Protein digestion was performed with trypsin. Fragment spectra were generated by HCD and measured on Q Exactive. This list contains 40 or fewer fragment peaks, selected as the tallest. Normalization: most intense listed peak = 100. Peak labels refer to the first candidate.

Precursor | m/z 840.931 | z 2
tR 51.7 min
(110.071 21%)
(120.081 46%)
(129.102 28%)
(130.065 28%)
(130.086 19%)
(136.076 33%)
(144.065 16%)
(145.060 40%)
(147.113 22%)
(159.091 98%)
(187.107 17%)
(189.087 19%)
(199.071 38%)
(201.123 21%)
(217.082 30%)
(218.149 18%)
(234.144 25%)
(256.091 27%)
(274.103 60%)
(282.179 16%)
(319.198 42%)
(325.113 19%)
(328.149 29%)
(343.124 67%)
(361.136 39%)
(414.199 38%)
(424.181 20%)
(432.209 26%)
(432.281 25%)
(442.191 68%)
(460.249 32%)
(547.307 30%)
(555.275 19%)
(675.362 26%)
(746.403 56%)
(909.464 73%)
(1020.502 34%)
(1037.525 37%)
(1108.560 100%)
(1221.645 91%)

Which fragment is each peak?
[(129.102, "y1-18"), (130.086, "y1-17"), (136.076, "imm(Y)"), (145.060, "b2"), (147.113, "y1"), (187.107, "int. SV"), (189.087, "int. ES-28"), (199.071, "int. ES-18"), (201.123, "y2-17"), (217.082, "int. ES"), (218.149, "y2"), (256.091, "b3-18"), (274.103, "b3"), (319.198, "y3"), (343.124, "b4-18"), (361.136, "b4"), (432.281, "y4"), (442.191, "b5-18"), (547.307, "y5"), (555.275, "b6-18"), (675.362, "y6"), (746.403, "y7"), (909.464, "y8"), (1020.502, "y9-17"), (1037.525, "y9"), (1108.560, "y10"), (1221.645, "y11")]

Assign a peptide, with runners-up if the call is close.
- SGESVLAQYAQDLTAK, 99%

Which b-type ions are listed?
b2, b3 and b4.

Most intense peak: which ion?
m/z 1108.560 corresponds to y10, i.e. the last 10 residues (AQYAQDLTAK), charge 1+.

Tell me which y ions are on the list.
y1, y2, y3, y4, y5, y6, y7, y8, y9, y10 and y11.

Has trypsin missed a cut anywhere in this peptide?
None.